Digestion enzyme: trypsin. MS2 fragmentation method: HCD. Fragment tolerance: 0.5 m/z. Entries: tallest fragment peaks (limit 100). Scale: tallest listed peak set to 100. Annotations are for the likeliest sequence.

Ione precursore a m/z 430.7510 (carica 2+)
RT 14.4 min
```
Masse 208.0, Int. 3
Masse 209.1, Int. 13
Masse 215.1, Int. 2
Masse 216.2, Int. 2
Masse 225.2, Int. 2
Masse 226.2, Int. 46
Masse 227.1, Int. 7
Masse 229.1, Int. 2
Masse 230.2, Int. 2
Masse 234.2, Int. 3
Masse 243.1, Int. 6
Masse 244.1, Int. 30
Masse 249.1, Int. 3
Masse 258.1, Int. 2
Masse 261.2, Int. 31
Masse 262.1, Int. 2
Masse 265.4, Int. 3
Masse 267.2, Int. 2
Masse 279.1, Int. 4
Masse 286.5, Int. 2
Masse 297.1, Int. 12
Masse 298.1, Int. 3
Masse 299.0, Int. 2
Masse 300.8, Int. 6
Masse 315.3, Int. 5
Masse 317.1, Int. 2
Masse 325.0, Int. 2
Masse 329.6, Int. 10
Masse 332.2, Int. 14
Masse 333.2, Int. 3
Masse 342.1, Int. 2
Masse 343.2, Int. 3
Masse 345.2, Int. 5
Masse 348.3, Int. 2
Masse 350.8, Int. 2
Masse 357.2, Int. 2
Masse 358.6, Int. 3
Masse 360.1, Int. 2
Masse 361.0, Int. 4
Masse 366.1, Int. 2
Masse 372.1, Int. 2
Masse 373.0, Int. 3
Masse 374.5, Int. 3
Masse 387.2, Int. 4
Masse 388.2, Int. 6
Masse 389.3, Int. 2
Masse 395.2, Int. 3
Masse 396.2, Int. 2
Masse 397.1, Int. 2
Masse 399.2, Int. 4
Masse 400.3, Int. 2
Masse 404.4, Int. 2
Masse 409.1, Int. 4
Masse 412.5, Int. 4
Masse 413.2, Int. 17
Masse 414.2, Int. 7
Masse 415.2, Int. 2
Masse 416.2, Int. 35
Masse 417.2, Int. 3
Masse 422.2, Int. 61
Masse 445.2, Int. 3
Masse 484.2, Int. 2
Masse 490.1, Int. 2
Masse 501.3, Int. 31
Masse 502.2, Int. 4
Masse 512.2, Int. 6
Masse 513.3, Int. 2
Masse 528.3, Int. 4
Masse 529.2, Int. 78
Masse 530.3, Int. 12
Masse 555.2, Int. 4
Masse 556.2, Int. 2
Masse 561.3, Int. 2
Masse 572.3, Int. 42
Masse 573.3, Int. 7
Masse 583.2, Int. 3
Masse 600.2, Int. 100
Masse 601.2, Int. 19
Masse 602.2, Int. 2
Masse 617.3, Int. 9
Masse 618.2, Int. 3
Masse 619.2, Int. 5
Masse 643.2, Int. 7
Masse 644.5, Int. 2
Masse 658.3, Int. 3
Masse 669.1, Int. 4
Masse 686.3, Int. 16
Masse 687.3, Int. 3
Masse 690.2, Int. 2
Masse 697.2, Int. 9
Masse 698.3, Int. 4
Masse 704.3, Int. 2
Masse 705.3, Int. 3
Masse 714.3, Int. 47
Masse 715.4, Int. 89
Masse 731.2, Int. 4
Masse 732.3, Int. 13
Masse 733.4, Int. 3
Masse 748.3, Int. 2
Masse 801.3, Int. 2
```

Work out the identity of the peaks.
261.2 (y2 +NK), 332.2 (y3 +A), 617.3 (y6 +TAL), 244.1 (b2 +RS), 345.2 (b3 +T), 416.2 (b4 +A), 529.2 (b5 +L), 600.2 (b6 +A), 714.3 (b7 +N), 243.1 (y2-18), 226.2 (b2-18), 399.2 (b4-17), 697.2 (b7-17), 216.2 (a2), 686.3 (y7-18 or a7), 417.2 (b4 13C), 530.3 (b5 13C), 601.2 (b6 13C), 618.2 (y6 13C), 698.3 (b7-17 13C)

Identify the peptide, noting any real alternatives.
- RSTALANK	0.99